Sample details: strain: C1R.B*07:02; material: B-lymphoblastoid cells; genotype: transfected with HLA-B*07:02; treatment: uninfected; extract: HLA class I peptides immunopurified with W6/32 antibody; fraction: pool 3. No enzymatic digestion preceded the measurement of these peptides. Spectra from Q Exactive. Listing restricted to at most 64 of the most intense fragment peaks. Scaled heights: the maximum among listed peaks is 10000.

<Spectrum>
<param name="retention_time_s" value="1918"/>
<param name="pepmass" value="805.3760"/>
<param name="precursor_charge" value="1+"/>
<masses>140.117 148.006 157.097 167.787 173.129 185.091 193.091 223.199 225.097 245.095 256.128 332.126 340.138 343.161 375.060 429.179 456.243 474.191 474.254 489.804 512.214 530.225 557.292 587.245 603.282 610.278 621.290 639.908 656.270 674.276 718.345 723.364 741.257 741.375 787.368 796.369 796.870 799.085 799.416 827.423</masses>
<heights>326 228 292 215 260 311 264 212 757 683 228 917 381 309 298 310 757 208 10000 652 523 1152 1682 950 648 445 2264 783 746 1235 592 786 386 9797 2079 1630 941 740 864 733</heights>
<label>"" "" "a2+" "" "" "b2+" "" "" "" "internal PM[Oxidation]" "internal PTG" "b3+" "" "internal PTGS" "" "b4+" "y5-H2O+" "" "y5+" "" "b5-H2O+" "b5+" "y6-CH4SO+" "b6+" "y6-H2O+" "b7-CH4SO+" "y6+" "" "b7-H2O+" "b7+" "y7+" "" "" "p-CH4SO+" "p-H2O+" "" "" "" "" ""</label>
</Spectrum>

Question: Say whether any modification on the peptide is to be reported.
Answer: Yes, this peptide has oxidation on M3.

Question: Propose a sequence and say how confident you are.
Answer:
1. SPM[Oxidation]PTGSL 0.99

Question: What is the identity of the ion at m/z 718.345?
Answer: m/z 718.345: y7+, the last 7 residues (PMPTGSL), charge 1+.

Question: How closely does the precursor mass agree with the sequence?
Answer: Calculated m/z: 805.3760; error: 0.0 ppm.